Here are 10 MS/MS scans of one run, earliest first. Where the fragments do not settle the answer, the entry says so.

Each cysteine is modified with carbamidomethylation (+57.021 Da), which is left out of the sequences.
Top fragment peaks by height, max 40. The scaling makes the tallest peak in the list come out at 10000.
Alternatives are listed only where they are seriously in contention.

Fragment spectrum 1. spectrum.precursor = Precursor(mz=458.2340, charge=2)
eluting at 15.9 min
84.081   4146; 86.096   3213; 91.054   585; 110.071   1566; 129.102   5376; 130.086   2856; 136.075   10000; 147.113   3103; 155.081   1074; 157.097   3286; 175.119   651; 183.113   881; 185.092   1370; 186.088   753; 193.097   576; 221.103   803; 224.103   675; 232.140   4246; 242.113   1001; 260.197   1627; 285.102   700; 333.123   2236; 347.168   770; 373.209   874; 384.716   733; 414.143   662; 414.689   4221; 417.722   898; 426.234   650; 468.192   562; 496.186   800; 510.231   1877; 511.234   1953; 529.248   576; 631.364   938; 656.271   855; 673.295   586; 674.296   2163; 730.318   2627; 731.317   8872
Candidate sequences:
#1 M[Oxidation]HEIELK: 0.99
Explained intensity: 33% | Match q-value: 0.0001
Fragment assignments: Imm-K-17 at 84.081, Imm-L/I at 86.096, Imm-H at 110.071, y1-18 at 129.102, y1-17 at 130.086, y1 at 147.113, b2-64 at 221.103, y2 at 260.197, b2 at 285.102, y6^2 at 384.716, b3 at 414.143, p-64^2 at 426.234, y5 at 631.364, b5 at 656.271
Apparently also in the isolation window: SPGYYDGR/2 at m/z 457.70, with y1 at 175.119, b2 at 185.092, y2 at 232.140, b3 at 242.113, y3 at 347.168, y4 at 510.231, y5 at 673.295, y6 at 730.318

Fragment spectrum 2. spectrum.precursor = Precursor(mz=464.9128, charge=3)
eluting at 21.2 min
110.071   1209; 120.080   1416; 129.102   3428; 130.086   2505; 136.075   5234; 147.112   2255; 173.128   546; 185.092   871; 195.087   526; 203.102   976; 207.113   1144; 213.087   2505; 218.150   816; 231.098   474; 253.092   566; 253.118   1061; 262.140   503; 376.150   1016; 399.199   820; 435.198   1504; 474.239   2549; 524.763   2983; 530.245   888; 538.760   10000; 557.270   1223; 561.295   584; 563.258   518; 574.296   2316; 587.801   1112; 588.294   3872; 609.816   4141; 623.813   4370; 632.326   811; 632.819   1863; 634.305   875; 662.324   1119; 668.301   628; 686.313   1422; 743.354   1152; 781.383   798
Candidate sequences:
#1 RYDQLRDEVAK: 0.99
Explained intensity: 58% | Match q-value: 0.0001
Fragment assignments: y1-18 at 129.102, y1-17 at 130.086, Imm-Y at 136.075, y1 at 147.112, y2 at 218.150, b3 at 435.198, b7^2 at 474.239, b8-17^2 at 530.245, b8^2 at 538.760, b4 at 563.258, b9^2 at 588.294, y10-18^2 at 609.816, b10^2 at 623.813

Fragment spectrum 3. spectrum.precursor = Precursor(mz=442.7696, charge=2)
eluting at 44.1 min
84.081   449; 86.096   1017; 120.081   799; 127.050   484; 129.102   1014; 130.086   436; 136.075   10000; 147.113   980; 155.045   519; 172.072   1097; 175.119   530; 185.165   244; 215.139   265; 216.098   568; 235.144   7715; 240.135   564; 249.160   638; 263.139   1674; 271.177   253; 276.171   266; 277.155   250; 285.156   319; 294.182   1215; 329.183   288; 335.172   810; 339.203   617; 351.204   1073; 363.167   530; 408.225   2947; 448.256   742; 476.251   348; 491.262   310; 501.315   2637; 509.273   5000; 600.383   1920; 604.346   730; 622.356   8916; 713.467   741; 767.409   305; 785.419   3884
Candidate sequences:
#1 GNLVNVIR: 0.90
Explained intensity: 14% | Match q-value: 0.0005
Fragment assignments: Imm-L/I at 86.096, b2-17 at 155.045, b2 at 172.072, y1 at 175.119, y2-17 at 271.177, b3 at 285.156, y4 at 501.315, y5 at 600.383, y6 at 713.467
Apparently also in the isolation window: VYLTGGFK/2 at m/z 442.75, with y1 at 147.113, b2 at 263.139, y2 at 294.182, y3 at 351.204, y4 at 408.225, y5 at 509.273, y6 at 622.356, y7 at 785.419

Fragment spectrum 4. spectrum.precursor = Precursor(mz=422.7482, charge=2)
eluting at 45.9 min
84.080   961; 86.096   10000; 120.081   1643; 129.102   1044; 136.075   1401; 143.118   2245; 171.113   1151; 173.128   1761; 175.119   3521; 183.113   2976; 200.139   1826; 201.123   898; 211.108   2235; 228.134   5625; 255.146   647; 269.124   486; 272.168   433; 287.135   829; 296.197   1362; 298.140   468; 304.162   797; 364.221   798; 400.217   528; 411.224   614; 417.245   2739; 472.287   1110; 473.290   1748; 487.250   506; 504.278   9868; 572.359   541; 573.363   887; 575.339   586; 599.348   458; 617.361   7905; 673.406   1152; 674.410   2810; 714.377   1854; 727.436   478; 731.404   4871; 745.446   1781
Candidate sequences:
#1 LNISLER: 0.70
#2 LNLSLER: 0.30
These differ only by I and L, which have the same mass.
Fragment assignments (best match): Imm-L/I at 86.096, IS-28 internal at 173.128, y1 at 175.119, IS-18 internal at 183.113, a2 at 200.139, IS internal at 201.123, b2-17 at 211.108, b2 at 228.134, y2-17 at 287.135, y2 at 304.162, y3-17 at 400.217, b4-17 at 411.224, y3 at 417.245, y4-17 at 487.250, y4 at 504.278, y5-18 at 599.348, y5 at 617.361, y6-17 at 714.377, y6 at 731.404

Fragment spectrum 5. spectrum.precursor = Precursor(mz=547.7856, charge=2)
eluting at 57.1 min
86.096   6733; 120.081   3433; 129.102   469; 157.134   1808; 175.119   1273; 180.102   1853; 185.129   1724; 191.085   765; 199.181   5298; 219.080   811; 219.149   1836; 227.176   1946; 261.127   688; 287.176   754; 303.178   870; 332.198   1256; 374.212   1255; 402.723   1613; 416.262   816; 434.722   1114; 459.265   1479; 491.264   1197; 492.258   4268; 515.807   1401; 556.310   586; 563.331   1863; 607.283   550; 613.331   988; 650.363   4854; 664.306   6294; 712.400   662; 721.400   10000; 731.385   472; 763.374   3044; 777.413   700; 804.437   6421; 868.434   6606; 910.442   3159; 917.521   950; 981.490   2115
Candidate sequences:
#1 IAFVGDGPYR: 0.99
Explained intensity: 36% | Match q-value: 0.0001
Fragment assignments: Imm-L/I at 86.096, Imm-F at 120.081, a2 at 157.134, y1 at 175.119, b2 at 185.129, b3 at 332.198, y4 at 492.258, y5 at 607.283, y6 at 664.306, y7 at 763.374, y8 at 910.442
Apparently also in the isolation window: ILM[Oxidation]ASFIQR/2 at m/z 547.81, with b2 at 227.176, y2 at 303.178, b3 at 374.212, y3 at 416.262, y4 at 563.331, y5 at 650.363, y6 at 721.400, y7 at 868.434

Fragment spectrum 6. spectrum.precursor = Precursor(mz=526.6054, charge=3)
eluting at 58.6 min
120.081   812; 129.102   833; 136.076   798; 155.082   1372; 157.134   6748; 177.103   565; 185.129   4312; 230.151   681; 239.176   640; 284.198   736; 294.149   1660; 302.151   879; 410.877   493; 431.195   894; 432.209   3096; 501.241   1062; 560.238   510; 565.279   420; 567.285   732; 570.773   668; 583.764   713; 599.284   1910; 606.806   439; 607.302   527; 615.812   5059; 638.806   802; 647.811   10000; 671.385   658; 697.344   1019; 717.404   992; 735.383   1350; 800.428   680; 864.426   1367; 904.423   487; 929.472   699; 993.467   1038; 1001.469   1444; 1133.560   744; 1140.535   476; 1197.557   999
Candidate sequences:
#1 ALVPGFEEGIRDM[Oxidation]K: 0.99
Explained intensity: 86% | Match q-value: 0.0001
Fragment assignments: Imm-F at 120.081, y1-18 at 129.102, PG internal at 155.082, a2 at 157.134, b2 at 185.129, y2-64 at 230.151, b3 at 284.198, y2 at 294.149, PGF internal at 302.151, PGFE internal at 431.195, y11^3 at 432.209, PGFEE internal at 560.238, y4 at 565.279, y10-64^2 at 567.285, y9^2 at 570.773, y10^2 at 599.284, y11-64^2 at 615.812, y11-18^2 at 638.806, y11^2 at 647.811, y6-64 at 671.385, y12^2 at 697.344, y6 at 735.383, y7-64 at 800.428, y7 at 864.426, y8-64 at 929.472, y8 at 993.467, y10-64 at 1133.560, y9 at 1140.535, y10 at 1197.557

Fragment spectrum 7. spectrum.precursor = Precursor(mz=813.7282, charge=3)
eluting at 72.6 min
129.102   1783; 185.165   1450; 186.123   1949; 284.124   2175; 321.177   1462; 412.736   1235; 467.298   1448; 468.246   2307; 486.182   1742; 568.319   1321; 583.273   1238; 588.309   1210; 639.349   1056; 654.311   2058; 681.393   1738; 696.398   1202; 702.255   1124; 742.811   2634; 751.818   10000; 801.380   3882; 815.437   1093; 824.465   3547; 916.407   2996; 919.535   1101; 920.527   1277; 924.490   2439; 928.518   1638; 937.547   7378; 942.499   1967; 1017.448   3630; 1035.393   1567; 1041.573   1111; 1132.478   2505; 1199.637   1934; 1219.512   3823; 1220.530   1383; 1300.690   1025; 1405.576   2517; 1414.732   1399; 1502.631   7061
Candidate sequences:
#1 GKAPITQQLPGESDTDFADFSSK: 0.99
Explained intensity: 77% | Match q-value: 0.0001
Fragment assignments: y1-18 at 129.102, b2 at 186.123, PGE internal at 284.124, y3 at 321.177, b8^2 at 412.736, b5 at 467.298, y4 at 468.246, PGESD internal at 486.182, y5 at 583.273, y6 at 654.311, PITQQL internal at 681.393, b7 at 696.398, y14-18^2 at 742.811, y14^2 at 751.818, y7 at 801.380, b8 at 824.465, y8 at 916.407, b9-18 at 919.535, b9-17 at 920.527, b9 at 937.547, y9 at 1017.448, y10 at 1132.478, y11 at 1219.512, y13 at 1405.576, y14 at 1502.631

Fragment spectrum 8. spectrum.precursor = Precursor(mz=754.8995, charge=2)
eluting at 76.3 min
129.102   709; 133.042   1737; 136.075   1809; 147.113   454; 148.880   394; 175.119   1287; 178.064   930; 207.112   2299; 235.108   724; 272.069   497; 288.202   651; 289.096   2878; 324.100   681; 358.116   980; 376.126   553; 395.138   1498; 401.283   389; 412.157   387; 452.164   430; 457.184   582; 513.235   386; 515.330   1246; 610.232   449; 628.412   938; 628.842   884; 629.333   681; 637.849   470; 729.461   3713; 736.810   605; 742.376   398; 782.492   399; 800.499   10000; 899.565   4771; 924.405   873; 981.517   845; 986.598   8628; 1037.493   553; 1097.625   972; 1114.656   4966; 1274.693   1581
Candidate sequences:
#1 AYCQSVATLNLLR: 0.99
Explained intensity: 87% | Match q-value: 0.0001
Fragment assignments: Imm-C(cam) at 133.042, Imm-Y at 136.075, y1 at 175.119, a2 at 207.112, b2 at 235.108, y2 at 288.202, CQ internal at 289.096, YC internal at 324.100, CQS-18 internal at 358.116, CQS internal at 376.126, b3 at 395.138, y3 at 401.283, y4 at 515.330, b5 at 610.232, y5 at 628.412, y11-18^2 at 628.842, y11-17^2 at 629.333, y11^2 at 637.849, y6 at 729.461, y7-18 at 782.492, y7 at 800.499, y8 at 899.565, y9 at 986.598, y10-17 at 1097.625, y10 at 1114.656, y11 at 1274.693

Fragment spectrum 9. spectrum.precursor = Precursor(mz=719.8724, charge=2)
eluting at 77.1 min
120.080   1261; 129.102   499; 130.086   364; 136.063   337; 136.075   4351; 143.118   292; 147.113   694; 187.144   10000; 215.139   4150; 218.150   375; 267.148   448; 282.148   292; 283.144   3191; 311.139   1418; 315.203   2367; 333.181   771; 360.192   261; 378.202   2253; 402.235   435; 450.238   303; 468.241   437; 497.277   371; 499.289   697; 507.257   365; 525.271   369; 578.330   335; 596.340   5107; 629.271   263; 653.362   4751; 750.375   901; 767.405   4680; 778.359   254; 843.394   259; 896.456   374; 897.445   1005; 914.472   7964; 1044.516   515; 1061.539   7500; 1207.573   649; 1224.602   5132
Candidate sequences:
#1 TLYFFNGPPSPAK: 0.99
Explained intensity: 96% | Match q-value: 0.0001
Fragment assignments: Imm-F at 120.080, y1-18 at 129.102, y1-17 at 130.086, Imm-Y at 136.075, y1 at 147.113, a2 at 187.144, b2 at 215.139, y2 at 218.150, YF-28 internal at 283.144, YF internal at 311.139, y3 at 315.203, b3-18 at 360.192, b3 at 378.202, y4 at 402.235, PPSPA internal at 450.238, a4 at 497.277, y5 at 499.289, b4-18 at 507.257, b4 at 525.271, y6-18 at 578.330, y6 at 596.340, y7 at 653.362, y8-17 at 750.375, y8 at 767.405, y9-18 at 896.456, y9-17 at 897.445, y9 at 914.472, y10-17 at 1044.516, y10 at 1061.539, y11-17 at 1207.573, y11 at 1224.602

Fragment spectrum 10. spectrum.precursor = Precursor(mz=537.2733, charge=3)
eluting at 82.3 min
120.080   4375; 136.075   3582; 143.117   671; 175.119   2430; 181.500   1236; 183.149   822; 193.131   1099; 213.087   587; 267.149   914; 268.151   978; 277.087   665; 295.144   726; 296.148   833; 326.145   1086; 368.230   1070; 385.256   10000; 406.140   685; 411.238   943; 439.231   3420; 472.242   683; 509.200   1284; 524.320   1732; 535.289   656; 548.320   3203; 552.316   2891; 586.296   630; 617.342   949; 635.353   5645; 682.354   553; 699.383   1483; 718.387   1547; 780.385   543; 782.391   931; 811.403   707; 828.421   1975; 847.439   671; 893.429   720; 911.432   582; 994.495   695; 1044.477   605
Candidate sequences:
#1 LPNNIFEM[Oxidation]SYPLR: 0.99
Explained intensity: 85% | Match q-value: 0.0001
Fragment assignments: Imm-F at 120.080, Imm-Y at 136.075, y1 at 175.119, a2 at 183.149, y3^2 at 193.131, EM[Oxidation] internal at 277.087, PNN internal at 326.145, y3-17 at 368.230, y3 at 385.256, a4 at 411.238, b4 at 439.231, a5 at 524.320, b5-17 at 535.289, y4 at 548.320, b5 at 552.316, y9^2 at 586.296, y5-18 at 617.342, y5 at 635.353, b6-17 at 682.354, b6 at 699.383, y6-64 at 718.387, y6 at 782.391, b7-17 at 811.403, b7 at 828.421, y7-18 at 893.429, y7 at 911.432, y8-64 at 994.495, b9-18 at 1044.477

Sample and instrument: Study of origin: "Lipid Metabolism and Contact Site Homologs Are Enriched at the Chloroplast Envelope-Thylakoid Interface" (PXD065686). The specimen is from Lathyrus oleraceus. Recorded for this sample: material: chloroplast membrane fraction; extract: sucrose gradient membrane fraction, in-gel tryptic digest. For digestion, trypsin was used. Instrument for these spectra: Orbitrap Eclipse.